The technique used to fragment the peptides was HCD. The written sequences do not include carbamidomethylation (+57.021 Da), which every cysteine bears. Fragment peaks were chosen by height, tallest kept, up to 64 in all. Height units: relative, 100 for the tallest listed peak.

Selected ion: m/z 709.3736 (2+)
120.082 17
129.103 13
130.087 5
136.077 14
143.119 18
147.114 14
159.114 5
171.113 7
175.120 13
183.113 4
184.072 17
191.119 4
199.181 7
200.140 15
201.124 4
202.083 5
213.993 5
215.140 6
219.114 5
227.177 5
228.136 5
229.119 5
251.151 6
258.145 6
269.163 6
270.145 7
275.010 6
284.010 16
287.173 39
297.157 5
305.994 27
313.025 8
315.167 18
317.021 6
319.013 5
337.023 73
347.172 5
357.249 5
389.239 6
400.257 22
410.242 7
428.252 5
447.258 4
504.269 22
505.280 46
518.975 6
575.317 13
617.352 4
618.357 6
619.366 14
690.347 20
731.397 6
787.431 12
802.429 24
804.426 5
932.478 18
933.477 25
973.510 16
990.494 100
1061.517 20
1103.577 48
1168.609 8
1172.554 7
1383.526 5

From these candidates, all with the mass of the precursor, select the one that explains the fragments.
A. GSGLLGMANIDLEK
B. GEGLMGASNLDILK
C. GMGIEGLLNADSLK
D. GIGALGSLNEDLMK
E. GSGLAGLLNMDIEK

Final answer: A, GSGLLGMANIDLEK. Count the b and y ions that match: 12 for A, 1 for B, 1 for C, 3 for D and 6 for E.

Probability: 0.99
Interpreted peaks:
- y1-H2O, 129.103
- y1-NH3, 130.087
- y1, 147.114
- b3-H2O, 184.072
- b3, 202.083
- y2-H2O, 258.145
- a4, 287.173
- b4-H2O, 297.157
- b4, 315.167
- y3, 389.239
- a5, 400.257
- b5-H2O, 410.242
- b5, 428.252
- y4, 504.269
- y5, 617.352
- y6, 731.397
- y7, 802.429
- y8, 933.477
- y9, 990.494
- y10, 1103.577